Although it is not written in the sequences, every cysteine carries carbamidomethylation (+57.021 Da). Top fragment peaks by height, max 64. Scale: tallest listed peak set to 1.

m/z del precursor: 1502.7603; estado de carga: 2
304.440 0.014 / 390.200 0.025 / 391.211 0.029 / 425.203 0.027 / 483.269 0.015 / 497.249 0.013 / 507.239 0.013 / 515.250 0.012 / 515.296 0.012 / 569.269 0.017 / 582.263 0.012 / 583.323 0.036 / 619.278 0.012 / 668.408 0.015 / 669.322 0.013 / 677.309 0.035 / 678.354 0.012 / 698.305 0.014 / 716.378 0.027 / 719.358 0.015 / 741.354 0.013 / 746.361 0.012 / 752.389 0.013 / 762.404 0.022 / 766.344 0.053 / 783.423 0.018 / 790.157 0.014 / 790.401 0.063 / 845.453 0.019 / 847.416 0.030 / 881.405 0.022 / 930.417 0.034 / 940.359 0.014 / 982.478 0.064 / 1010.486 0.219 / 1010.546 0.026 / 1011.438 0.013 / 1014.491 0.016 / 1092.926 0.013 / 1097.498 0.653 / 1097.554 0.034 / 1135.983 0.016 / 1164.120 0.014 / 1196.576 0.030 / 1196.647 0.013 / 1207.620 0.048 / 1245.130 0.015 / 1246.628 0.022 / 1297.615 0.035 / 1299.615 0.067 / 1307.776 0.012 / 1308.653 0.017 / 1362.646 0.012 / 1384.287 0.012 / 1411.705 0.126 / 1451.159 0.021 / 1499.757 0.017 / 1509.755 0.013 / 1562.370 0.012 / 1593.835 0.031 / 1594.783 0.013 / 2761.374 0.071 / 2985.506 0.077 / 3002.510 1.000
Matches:
1) ETAEAYLGQPVKHAVITVPAYFNDSQR	possible
Neutral mass: 3003.506 Da
Assigned peaks: 619.278 (y5); 766.344 (y6); 1097.498 (y9); 1196.576 (y10); 1297.615 (y11); 1509.755 (y13); 845.453 (b16-18^2)

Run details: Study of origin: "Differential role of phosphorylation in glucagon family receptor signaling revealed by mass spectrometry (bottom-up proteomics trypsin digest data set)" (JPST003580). The specimen is from Homo sapiens. Sample conditions: strain: FreeStyle 293-F; material: cells; treatment: biotinylated GCGR agonist; dose: 1 µM; time: 10 min. The enzyme used for digestion was trypsin.